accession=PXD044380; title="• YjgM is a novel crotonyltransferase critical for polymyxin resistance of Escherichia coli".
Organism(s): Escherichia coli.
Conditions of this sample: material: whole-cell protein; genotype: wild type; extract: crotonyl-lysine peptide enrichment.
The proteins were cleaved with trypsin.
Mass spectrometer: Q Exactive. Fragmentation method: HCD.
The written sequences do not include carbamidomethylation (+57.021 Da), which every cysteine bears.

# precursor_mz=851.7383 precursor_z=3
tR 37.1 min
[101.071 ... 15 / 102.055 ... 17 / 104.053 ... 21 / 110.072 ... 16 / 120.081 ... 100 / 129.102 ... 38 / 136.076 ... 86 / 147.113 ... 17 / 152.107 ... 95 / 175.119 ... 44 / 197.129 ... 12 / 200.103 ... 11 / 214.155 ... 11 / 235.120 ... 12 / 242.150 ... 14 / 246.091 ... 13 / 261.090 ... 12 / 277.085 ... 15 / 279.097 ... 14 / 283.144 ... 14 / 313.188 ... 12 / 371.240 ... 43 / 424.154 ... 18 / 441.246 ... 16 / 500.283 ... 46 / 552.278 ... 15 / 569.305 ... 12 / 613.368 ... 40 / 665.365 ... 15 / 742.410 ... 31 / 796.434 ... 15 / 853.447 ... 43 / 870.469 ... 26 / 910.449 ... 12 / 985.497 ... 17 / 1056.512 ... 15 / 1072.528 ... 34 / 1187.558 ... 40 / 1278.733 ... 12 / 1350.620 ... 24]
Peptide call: QLAQQLNMEFYDSDQEIEK[Crotonyl]R
Match probability: 0.99
Mods: crotonylation on K19
Chemical formula: C110H169N29O39S
Monoisotopic mass: 2552.1853 Da
Error: +3.0 ppm
Intensity explained: 76%
Bond coverage: 16 of 19
Order taken from the database: Q1-L2, L6-N7, M8-E9
Ions assigned:
ion	m/z
y1	175.119
y2	371.240
y3	500.283
y4	613.368
y5	742.410
y6	870.469
y7	985.497
y8	1072.528
y9	1187.558
y10	1350.620
b2	242.150
b3	313.188
b4	441.246
b5	569.305
b7	796.434
b9	1056.512
y6-NH3	853.447
b5-NH3	552.278
b6-NH3	665.365
b8-NH3	910.449
a1	101.071
a2	214.155
AQ internal	200.103
NM internal	246.091
ME internal	261.090
YD internal	279.097
Imm-E	102.055
Imm-M	104.053
Imm-F	120.081
Imm-Y	136.076